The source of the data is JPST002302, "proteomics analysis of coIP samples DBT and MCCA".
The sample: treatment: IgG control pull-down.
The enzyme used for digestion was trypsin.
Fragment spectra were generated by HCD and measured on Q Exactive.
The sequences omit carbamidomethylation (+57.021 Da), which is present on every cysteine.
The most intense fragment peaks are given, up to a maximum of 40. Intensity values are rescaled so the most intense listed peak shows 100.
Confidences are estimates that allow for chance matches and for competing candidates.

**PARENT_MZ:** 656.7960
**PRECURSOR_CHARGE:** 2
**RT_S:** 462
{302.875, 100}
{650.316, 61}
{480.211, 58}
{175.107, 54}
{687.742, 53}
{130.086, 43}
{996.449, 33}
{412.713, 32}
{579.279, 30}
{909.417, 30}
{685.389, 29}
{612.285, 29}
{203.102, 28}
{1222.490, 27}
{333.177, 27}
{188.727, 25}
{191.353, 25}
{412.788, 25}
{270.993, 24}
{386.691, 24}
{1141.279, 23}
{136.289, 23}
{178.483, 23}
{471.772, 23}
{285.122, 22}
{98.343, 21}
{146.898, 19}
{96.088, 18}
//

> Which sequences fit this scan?
* TTNSCVAVM[+15.9949]EGK [0.99]

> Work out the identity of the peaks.
y6: 650.316
y4: 480.211
a2: 175.107
y1-NH3: 130.086
y9: 996.449
y5: 579.279
y8: 909.417
y7-CH4SO: 685.389
b2: 203.102
y3: 333.177

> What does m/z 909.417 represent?
m/z 909.417 is labelled y8, which refers to the last 8 residues (CVAVMEGK), charge 1+.

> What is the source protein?
Stress-70 protein, mitochondrial (Hspa9, P38647), residues 62 to 73.

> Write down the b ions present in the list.
b2.

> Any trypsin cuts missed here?
The peptide contains none.